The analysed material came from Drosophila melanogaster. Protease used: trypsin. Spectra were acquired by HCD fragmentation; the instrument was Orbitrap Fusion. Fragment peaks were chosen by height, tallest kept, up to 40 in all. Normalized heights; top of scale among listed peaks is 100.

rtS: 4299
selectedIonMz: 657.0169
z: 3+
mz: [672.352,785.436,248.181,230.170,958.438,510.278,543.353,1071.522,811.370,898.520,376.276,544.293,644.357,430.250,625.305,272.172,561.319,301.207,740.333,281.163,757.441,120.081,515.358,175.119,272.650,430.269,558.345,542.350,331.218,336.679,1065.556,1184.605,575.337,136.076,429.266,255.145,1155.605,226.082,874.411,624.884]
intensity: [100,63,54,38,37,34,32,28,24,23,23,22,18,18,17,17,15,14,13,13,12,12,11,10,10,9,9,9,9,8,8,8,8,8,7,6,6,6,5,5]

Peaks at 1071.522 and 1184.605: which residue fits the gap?
Gap: 113.083 | Match: leucine or isoleucine (L/I) | Residue mass: 113.084

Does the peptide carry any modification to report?
Yes. Present: a TMT 6/10/11-plex tag on the N-terminus.

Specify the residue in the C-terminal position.
R = arginine.

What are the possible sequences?
[TMT6plex]-AENQLIIFADDTHPR
Certainty: almost certain, 99%

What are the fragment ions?
y1 +R = 175.119, y2 +P = 272.172, y4 +TH = 510.278, y5 +D = 625.305, y6 +D = 740.333, y7 +A = 811.370, y8 +F = 958.438, y9 +I = 1071.522, y10 +I = 1184.605, b1 +[TMT6plex]-A = 301.207, b2 +E = 430.250, b3 +N = 544.293, b4 +Q = 672.352, b5 +L = 785.436, b6 +I = 898.520, y2-NH3 = 255.145, a4 = 644.357, a5 = 757.441, imm. F = 120.081, cleaved tag = 230.170

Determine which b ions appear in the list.
b1, b2, b3, b4, b5 and b6.

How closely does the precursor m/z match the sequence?
Theoretical m/z 657.0162; mass error +1.1 ppm.

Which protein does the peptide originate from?
Splicing factor 3B subunit 3 (Sf3b3, Q9W0M7), residues 1027 to 1041.

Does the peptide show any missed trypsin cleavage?
Count: 0.